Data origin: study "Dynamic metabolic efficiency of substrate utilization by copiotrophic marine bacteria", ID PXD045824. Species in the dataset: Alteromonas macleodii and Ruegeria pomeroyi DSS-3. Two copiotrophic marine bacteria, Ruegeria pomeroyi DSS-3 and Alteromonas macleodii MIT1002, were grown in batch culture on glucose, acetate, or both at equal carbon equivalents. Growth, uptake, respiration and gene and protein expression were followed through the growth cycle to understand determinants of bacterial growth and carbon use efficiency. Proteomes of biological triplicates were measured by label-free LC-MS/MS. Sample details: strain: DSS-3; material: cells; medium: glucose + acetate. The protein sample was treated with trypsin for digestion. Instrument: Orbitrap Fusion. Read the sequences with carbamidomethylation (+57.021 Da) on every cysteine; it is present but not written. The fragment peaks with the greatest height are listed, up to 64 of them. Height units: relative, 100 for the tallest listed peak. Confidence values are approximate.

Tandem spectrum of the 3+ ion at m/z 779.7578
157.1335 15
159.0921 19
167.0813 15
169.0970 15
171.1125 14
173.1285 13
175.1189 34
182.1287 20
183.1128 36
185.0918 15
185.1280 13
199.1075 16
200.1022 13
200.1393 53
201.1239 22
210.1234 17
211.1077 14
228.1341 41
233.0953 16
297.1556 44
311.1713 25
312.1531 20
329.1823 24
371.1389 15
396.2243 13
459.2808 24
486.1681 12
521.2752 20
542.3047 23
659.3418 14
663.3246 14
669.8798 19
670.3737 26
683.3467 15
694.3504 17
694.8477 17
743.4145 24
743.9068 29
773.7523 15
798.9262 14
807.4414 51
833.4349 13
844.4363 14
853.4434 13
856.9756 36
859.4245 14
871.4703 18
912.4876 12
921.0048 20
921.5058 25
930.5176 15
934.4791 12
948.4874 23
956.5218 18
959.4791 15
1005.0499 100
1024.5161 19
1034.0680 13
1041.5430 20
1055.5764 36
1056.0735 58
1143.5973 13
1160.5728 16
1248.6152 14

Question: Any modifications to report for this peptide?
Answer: Modifications to report: none.

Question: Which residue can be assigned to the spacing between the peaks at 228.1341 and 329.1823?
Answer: Taking the difference yields 101.0482, in agreement with threonine (T), residue mass 101.0477.

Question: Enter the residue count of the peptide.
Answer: It contains 22 residues.

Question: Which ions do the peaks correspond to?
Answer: 1005.0499 is y19++; 1056.0735 is y20++ isotope; 200.1393 is a2; 807.4414 is y15++; 297.1556 is PAQ internal; 228.1341 is b2; 856.9756 is y16++; 1055.5764 is y20++; 183.1128 is VT-H2O internal; 175.1189 is y1; 670.3737 is y19+++; 921.5058 is y17++ isotope; 311.1713 is b3-H2O; 329.1823 is b3; 743.4145 is y14++; 459.2808 is y4; 201.1239 is VT internal; 921.0048 is y17++; 1041.5430 is y10; 312.1531 is b3-NH3; 521.2752 is y10++; 669.8798 is y13++; 1024.5161 is y10-NH3; 956.5218 is y18++; 210.1234 is b2-H2O; 199.1075 is TP internal; 773.7523 is precursor-H2O+++; 157.1335 is AL-CO internal; 169.0970 is PA internal; 798.9262 is y15-NH3++; 171.1125 is AV internal; 211.1077 is b2-NH3; 200.1022 is AQ internal; 173.1285 is VT-CO internal; 185.1280 is AL internal; 396.2243 is PAQV internal; 912.4876 is y17-NH3++

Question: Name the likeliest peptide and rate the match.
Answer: {"QVTPAQVQFALLPAVAEDAGRR": 0.99}